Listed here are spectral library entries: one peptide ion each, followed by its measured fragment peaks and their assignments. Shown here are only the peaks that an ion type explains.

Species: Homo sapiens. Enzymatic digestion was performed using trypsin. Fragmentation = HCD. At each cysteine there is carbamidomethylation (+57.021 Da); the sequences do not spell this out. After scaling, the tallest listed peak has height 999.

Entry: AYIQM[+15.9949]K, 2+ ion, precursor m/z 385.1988
[129.102,117] = y1-H2O / [136.076,852] = immonium Y / [147.113,53] = y1 / [207.113,999] = a2 / [230.150,48] = y2-CH4SO / [235.107,212] = b2
[242.148,55] = int IQ / [294.148,285] = y2 / [349.678,26] = y5++ / [358.211,26] = y3-CH4SO / [389.187,47] = int IQM[+15.9949] / [404.194,147] = y3-H2O
[405.176,190] = y3-NH3 / [422.207,155] = y3 / [471.291,436] = y4-CH4SO / [535.289,764] = y4 / [634.357,129] = y5-CH4SO / [698.354,96] = y5
P(correct): 98%